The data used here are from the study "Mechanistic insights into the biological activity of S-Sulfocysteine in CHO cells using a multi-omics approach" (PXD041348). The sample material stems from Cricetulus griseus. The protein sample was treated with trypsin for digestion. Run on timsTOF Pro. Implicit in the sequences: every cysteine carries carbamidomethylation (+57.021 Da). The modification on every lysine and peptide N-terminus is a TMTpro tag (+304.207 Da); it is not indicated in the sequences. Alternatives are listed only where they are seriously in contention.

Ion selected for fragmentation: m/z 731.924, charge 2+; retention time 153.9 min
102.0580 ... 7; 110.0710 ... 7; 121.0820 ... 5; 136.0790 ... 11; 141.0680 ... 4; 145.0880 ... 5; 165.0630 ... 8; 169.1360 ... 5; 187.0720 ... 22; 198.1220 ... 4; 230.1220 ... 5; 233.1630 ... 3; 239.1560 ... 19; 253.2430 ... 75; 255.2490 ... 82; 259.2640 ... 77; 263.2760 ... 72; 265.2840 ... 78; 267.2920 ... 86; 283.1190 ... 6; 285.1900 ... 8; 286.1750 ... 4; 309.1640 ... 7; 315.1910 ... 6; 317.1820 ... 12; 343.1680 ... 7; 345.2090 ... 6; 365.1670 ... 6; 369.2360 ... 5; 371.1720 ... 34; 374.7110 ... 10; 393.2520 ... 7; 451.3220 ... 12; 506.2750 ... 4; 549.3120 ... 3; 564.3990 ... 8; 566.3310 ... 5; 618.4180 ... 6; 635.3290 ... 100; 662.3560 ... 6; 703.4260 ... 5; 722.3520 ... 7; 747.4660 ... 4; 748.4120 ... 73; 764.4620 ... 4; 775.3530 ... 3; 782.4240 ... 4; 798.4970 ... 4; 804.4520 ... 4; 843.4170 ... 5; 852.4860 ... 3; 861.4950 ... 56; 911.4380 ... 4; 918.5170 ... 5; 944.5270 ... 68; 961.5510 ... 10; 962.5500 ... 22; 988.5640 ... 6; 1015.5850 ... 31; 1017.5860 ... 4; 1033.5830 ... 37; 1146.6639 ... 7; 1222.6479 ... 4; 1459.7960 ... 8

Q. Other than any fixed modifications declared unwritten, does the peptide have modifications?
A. Modifications to report: none.

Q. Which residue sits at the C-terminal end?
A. It is glycine (G).

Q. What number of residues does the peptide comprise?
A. Number of residues: 11.

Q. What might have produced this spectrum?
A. SNEILTAIIQG (prob. 0.99)

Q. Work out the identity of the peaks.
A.
187.0720 → y2-17
286.1750 → int LTA
317.1820 → y3
635.3290 → b3
748.4120 → b4
861.4950 → b5
944.5270 → b6-18
962.5500 → b6
1033.5830 → b7
1146.6639 → b8